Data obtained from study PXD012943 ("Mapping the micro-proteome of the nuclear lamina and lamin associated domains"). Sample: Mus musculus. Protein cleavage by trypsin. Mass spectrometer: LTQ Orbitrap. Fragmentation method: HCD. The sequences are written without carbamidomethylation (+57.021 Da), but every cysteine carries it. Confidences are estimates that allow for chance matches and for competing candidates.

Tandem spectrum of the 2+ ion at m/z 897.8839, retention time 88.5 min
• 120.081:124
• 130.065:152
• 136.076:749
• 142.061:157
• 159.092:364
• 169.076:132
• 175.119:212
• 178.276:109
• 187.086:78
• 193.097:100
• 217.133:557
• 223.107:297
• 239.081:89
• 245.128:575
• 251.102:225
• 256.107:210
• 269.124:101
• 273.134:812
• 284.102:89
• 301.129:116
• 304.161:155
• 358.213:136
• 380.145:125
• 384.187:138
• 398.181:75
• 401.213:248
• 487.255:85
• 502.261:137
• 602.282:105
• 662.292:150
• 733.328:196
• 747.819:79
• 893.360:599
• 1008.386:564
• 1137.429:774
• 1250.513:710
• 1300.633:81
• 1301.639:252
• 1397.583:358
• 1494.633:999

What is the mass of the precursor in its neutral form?
It is 1793.753 Da, since (m/z − 1.00728) × 2 gives that value.

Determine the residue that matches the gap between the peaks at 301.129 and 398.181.
gap=97.052; residue=proline (P); residue mass=97.053

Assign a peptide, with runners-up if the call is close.
NWPFLEDCACTPER (99%)

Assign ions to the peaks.
175.119 -> y1; 304.161 -> y2; 401.213 -> y3; 502.261 -> y4; 662.292 -> y5; 733.328 -> y6; 893.360 -> y7; 1008.386 -> y8; 1137.429 -> y9; 1250.513 -> y10; 1397.583 -> y11; 1494.633 -> y12; 747.819 -> y12²⁺; 301.129 -> b2; 398.181 -> b3; 384.187 -> y3-NH3; 284.102 -> b2-NH3; 273.134 -> a2; 217.133 -> PF-CO internal; 245.128 -> PF internal; 358.213 -> PFL internal; 487.255 -> PFLE internal; 602.282 -> PFLED internal; 120.081 -> imm. F; 159.092 -> imm. W

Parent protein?
Baculoviral IAP repeat-containing protein 5 (Birc5, O70201), residues 24 to 37.

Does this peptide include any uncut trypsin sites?
No missed sites.